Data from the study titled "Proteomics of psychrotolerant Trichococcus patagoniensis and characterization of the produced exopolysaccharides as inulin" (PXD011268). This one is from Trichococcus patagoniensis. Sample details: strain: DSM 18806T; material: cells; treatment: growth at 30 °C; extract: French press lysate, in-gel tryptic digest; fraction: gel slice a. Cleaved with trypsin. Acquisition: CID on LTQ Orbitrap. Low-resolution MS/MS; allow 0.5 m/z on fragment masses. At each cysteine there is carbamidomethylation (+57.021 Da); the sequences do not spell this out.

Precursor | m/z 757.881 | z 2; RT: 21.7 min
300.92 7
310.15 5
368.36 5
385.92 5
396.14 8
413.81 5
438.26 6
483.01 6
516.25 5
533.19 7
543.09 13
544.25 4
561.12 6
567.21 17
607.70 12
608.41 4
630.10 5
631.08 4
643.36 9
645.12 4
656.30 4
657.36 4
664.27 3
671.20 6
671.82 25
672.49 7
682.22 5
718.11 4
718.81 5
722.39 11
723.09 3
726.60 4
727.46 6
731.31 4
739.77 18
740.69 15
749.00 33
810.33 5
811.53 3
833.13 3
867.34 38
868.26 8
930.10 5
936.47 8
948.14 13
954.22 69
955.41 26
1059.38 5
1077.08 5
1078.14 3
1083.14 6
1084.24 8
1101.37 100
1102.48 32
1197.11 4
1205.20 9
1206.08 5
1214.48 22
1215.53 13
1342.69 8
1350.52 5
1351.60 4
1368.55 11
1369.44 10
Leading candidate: ATGALFSGQDEKYK
Assignment confidence: 0.99
Lower-ranked matches: none in contention
Modifications: none; Theoretical neutral mass: 1513.7413 Da; Protein: Formate acetyltransferase (C8U37_10680, A0A2T5IM95); Position in protein: 608-621; Residues the ladder does not order: none
Peak identities: 300.92 [b4], 310.15 [y2], 396.14 [b5-H2O], 438.26 [y3], 533.19 [a6], 543.09 [b6-H2O], 544.25 [b6-H2O iso1], 561.12 [b6], 567.21 [y4], 607.70 [y10^2], 643.36 [y11^2], 664.27 [y5-H2O], 671.82 [y12^2], 682.22 [y5], 722.39 [y13^2], 749.00 [prec-H2O^2], 810.33 [y6], 867.34 [y7], 868.26 [y7 iso1], 954.22 [y8], 955.41 [y8 iso1], 1059.38 [b11-H2O], 1101.37 [y9], 1102.48 [y9 iso1], 1214.48 [y10], 1215.53 [y10 iso1], 1342.69 [y12], 1350.52 [b13-H2O], 1368.55 [b13], 1369.44 [b13 iso1]